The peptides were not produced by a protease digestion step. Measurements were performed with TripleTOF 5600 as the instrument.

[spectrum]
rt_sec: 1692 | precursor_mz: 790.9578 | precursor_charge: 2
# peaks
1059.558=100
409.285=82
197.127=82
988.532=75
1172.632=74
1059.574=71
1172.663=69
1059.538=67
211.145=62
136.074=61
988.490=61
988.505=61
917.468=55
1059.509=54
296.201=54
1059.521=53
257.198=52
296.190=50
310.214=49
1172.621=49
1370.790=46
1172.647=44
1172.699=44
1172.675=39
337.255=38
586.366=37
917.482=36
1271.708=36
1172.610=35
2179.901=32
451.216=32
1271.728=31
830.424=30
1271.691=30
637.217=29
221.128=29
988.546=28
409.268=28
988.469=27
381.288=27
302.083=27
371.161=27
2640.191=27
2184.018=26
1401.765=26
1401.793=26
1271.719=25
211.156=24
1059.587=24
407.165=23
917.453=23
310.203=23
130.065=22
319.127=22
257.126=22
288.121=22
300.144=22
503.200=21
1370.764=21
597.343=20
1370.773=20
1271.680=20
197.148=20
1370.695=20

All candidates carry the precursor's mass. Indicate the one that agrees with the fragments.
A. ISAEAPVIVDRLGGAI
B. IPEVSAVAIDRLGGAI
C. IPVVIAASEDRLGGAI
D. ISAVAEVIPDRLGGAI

C; IPVVIAASEDRLGGAI. Series b and y, matched ions: 1 for A, 4 for B, 11 for C and 1 for D.

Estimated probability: 99%
Fragment matches: 211.15 b2, 288.12 internal ASE, 296.20 internal PVV, 310.21 b3, 381.29 a4, 409.29 b4, 586.37 y6, 830.42 y8, 917.47 y9, 988.51 y10, 1059.54 y11, 1172.63 y12, 1271.69 y13, 1370.76 y14